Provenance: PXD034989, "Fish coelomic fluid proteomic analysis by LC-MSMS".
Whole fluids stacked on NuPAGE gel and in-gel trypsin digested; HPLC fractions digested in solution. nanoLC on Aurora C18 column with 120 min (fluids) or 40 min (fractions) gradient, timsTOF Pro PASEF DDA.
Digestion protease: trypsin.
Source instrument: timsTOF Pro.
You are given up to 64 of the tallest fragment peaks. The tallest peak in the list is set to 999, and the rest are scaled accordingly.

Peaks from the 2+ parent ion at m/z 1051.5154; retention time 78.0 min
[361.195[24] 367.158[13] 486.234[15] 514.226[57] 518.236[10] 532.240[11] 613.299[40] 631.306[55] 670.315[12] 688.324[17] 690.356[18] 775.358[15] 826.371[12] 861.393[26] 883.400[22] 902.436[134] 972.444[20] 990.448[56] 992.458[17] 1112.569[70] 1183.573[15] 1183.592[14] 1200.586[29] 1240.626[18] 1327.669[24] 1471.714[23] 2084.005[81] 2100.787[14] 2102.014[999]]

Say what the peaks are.
y2 = 361.20, y5 = 690.36, y7 = 902.44, y9 = 1112.57, y10 = 1183.59, y11 = 1240.63, y12 = 1327.67, y14 = 1471.71, b5 = 532.24, b6 = 631.31, b7 = 688.32, b8 = 775.36, b11 = 990.45, b13 = 1200.59, b4-H2O = 367.16, b5-H2O = 514.23, b6-H2O = 613.30, b7-H2O = 670.32, b11-H2O = 972.44, parent = 2102.01

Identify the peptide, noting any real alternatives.
EPSAFVGSSGAPIPDTIDWR
Assignment confidence: 0.99

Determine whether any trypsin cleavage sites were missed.
Missed cleavages: none.

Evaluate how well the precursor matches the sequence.
The theoretical m/z is 1051.5131, which gives an error of +2.2 ppm.